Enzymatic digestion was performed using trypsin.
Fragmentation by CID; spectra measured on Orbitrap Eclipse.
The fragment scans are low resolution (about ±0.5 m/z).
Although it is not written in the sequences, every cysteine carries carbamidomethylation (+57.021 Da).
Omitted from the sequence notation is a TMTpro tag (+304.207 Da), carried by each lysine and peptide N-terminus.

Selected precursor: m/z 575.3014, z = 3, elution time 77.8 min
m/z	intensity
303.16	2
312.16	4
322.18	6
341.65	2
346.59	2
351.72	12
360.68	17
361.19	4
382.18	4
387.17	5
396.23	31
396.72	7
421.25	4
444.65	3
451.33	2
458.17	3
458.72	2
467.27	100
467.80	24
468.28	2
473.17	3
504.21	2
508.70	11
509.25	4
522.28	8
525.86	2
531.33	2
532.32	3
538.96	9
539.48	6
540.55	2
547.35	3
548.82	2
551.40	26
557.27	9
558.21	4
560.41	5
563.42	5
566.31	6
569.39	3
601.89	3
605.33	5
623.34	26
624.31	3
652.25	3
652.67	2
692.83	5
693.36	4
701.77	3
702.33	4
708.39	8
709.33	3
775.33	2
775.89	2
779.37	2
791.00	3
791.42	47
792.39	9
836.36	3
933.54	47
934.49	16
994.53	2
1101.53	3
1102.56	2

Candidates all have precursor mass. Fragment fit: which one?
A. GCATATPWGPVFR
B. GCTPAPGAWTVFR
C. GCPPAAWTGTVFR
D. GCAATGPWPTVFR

Choice B, GCTPAPGAWTVFR.

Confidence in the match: firm
Annotation: y2 322.18 | y3 421.25 | y5 708.39 | y6 779.37 | y7 836.36 | y8 933.54 | y8^2+ 467.27 | y10 1101.53 | y10^2+ 551.40 | b3 623.34 | b4^2+ 360.68 | b5 791.42 | b5^2+ 396.23 | b8^2+ 508.70 | b3-H2O 605.33 | b3 M+1 624.31 | y5 M+1 709.33 | b5 M+1 792.39 | y8 M+1 934.49 | y10 M+1 1102.56